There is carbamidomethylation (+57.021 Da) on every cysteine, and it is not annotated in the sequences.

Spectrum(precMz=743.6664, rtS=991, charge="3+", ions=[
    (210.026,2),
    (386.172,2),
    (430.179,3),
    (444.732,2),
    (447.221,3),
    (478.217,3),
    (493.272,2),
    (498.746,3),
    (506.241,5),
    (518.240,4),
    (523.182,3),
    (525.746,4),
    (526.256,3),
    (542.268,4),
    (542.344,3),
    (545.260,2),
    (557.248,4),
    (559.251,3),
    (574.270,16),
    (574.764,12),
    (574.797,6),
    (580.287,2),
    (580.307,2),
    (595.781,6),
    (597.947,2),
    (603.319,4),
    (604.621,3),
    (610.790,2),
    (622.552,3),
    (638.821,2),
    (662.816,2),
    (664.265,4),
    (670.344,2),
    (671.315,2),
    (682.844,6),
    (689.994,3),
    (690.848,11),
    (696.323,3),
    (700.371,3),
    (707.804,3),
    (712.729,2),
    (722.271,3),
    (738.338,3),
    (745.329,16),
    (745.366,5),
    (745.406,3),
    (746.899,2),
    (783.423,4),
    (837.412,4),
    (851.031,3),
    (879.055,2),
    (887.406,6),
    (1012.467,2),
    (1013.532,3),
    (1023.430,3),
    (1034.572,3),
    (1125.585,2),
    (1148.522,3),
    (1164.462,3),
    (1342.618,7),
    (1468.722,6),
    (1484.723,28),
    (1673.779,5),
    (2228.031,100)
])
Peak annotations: y9 887.406, y11²⁺ +PY 574.270, b5 557.248, b12 1342.618
Peptide: GSFQHPYGHAPYGASSHGSER (prob. 60%)
Precursor neutral mass: 2227.977 Da

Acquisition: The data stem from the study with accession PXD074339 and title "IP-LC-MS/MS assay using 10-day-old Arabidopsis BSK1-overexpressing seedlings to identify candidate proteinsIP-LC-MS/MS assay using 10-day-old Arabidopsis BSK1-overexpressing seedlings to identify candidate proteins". Origin (species): Arabidopsis thaliana. Sample conditions: material: seedlings; time: 10 days; extract: anti-GFP immunoprecipitation. The digestion used trypsin. Run on timsTOF Pro, fragmented with CID.